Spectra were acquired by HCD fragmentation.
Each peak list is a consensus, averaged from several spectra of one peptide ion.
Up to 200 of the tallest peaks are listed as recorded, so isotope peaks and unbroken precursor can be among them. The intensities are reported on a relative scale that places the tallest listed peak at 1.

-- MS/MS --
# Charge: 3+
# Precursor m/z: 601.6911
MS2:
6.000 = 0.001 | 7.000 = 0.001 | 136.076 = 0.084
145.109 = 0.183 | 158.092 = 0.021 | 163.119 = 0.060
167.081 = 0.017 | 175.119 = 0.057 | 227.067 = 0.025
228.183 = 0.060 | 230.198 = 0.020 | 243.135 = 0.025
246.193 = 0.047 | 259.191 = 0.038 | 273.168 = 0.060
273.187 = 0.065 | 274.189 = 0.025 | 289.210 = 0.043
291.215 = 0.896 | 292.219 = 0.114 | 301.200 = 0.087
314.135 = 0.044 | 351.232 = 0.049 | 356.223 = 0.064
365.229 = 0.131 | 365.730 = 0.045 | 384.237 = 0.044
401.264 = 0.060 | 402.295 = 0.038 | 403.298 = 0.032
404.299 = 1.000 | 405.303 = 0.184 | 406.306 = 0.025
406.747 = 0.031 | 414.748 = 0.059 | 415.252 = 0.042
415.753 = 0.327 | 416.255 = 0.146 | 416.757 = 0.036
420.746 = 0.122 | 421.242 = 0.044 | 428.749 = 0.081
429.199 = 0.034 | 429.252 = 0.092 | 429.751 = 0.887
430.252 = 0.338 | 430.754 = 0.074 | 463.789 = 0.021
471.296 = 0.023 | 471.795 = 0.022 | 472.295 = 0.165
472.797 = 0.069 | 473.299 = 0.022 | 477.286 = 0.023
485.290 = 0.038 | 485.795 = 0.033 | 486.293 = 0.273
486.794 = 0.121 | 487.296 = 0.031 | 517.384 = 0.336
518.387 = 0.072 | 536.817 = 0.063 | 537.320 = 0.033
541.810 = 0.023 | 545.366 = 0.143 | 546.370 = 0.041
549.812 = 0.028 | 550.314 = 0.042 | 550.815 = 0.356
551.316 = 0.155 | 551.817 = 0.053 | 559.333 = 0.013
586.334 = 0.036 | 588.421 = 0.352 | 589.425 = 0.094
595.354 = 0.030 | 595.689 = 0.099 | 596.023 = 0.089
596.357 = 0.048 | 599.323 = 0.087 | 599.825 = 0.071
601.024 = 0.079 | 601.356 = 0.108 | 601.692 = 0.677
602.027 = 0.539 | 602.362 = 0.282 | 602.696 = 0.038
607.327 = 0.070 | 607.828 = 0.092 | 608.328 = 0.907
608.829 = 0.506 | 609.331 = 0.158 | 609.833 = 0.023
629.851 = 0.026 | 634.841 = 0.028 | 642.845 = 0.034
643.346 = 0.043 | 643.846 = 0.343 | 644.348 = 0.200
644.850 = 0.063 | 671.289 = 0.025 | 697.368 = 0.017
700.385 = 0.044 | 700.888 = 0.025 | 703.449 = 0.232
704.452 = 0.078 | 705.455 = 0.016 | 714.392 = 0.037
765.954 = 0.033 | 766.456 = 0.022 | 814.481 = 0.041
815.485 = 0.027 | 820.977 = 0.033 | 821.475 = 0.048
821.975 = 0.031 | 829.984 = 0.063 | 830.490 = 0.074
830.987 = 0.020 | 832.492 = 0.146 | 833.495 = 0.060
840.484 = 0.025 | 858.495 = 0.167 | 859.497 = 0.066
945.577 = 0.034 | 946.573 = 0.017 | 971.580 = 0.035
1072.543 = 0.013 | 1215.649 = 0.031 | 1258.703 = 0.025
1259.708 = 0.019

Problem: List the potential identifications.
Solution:
1) (+144.10)-QK(+144.10)PSEIEDAIIK(+144.10) (0.99)

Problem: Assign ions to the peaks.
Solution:
145.109 cleaved tag
243.135 EI internal
273.168 b1+
273.187 b2++
291.215 y1+
292.219 y1+ isotope
314.135 PSE internal
356.223 b4-H2O++
365.229 b4++
365.730 b4++ isotope
404.299 y2+
405.303 y2+ isotope
406.306 y2+ 2nd isotope
420.746 b5-H2O++
421.242 b5-NH3++
429.199 IEDA internal
429.751 b5++
430.252 b5++ isotope
430.754 b5++ 2nd isotope
477.286 b6-H2O++
486.293 b6++
486.794 b6++ isotope
487.296 b6++ 2nd isotope
517.384 y3+
518.387 y3+ isotope
541.810 b7-H2O++
545.366 b2+
546.370 b2+ isotope
550.815 b7++
551.316 b7++ isotope
551.817 b7++ 2nd isotope
586.334 K(+144.10)PSE internal
588.421 y4+
589.425 y4+ isotope
595.689 prec-H2O+++
596.023 prec-H2O+++ isotope
596.357 prec-H2O+++ 2nd isotope
599.323 b8-H2O++
599.825 b8-H2O++ isotope
601.692 prec+++
602.027 prec+++ isotope
602.362 prec+++ 2nd isotope
602.696 prec+++ 3rd isotope
608.328 b8++
608.829 b8++ isotope
609.331 b8++ 2nd isotope
609.833 b8++ 3rd isotope
629.851 y10++
634.841 b9-H2O++
643.846 b9++
644.348 b9++ isotope
644.850 b9++ 2nd isotope
671.289 PSEIED internal
700.385 b10++
700.888 b10++ isotope
703.449 y5+
704.452 y5+ isotope
705.455 y5+ 2nd isotope
765.954 y11++
766.456 y11++ isotope
814.481 y6-H2O+
815.485 y6-H2O+ isotope
830.490 a5+
832.492 y6+
833.495 y6+ isotope
840.484 b5-H2O+
858.495 b5+
859.497 b5+ isotope
945.577 y7+
946.573 y7+ isotope
971.580 b6+
1215.649 b8+
1258.703 y10+
1259.708 y10+ isotope

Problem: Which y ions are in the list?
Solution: y1, y2, y3, y4, y5, y6, y7, y10 and y11.